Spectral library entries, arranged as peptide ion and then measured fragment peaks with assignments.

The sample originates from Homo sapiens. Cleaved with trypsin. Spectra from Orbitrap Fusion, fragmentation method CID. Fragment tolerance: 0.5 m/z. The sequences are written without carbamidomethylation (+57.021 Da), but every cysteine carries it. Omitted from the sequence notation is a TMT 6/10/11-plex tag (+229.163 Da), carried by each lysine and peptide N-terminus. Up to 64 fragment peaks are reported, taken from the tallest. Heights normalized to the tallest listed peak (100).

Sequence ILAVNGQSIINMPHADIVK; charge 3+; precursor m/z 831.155
376.1 24 y1
456.3 17 b2
461.4 12
473.3 10
474.1 9
475.3 18 y2
488.6 10
495.7 10
497.8 22
504.6 33 y7++
506.7 11
527.1 12
554.4 20 b9-H2O++
588.4 17 y3
626.4 10 b4
627.3 10 y9++
672.2 9
684.3 14
703.4 18 y4
714.4 9
740.4 13 y11++ or b5
742.5 34 b12++
774.3 34 y5
775.7 9
797.5 11 b6
803.3 9
813.6 9
814.7 9
818.2 15
821.7 13
825.3 11 p-H2O+++
859.7 14 b14++
895.0 15 b15++
911.5 10 y6
916.4 9
919.4 12
925.7 16
930.5 11
933.5 10 y15++
952.6 16 b16++
983.7 10
986.3 10
994.6 20
1008.6 100 y7
1009.5 17 y7 13C
1012.4 14
1058.6 25 b18++
1075.4 12
1102.6 9
1107.6 13 b9-H2O
1125.6 9 b9
1139.5 12 y8
1159.7 12
1167.9 17
1168.8 13
1187.3 12
1253.5 13
1318.5 16
1346.3 16
1352.7 24
1363.8 14
1366.8 9 y10
1483.9 21 b12
1484.8 15 b12 13C
How sure: 0.99

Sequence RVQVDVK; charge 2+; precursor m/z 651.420
230.2 4
344.2 6
376.2 11 y1
386.1 7 b1
414.3 4
457.3 2
474.4 3
475.3 100 y2
476.3 4 y2 13C
560.5 2
564.0 3
565.3 2
572.6 4
573.5 7
574.2 5
587.3 2
590.3 4 y3
597.6 4
599.9 2
604.1 2
613.4 2 b3
617.5 3
619.1 6
620.0 2
621.3 4
621.9 2
630.1 10
633.2 7
634.2 16
635.2 3
636.0 4
642.8 66 p-H2O++
645.3 2
660.2 2
712.4 5 b4
715.4 2
729.5 3
730.4 2
731.4 2
732.8 2
742.2 3
755.2 2
809.6 2
810.5 7 b5-NH3
817.4 3 y5
826.8 6
827.4 95 b5
828.4 8 b5 13C
852.7 2
898.4 2
900.5 9
916.6 12 y6
926.5 7 b6
944.5 5
1072.5 3
1127.5 2
1129.6 4
1130.7 2
1143.6 4
1144.6 15
1145.6 7
1146.7 10
1147.6 22
1148.5 3
How sure: 0.98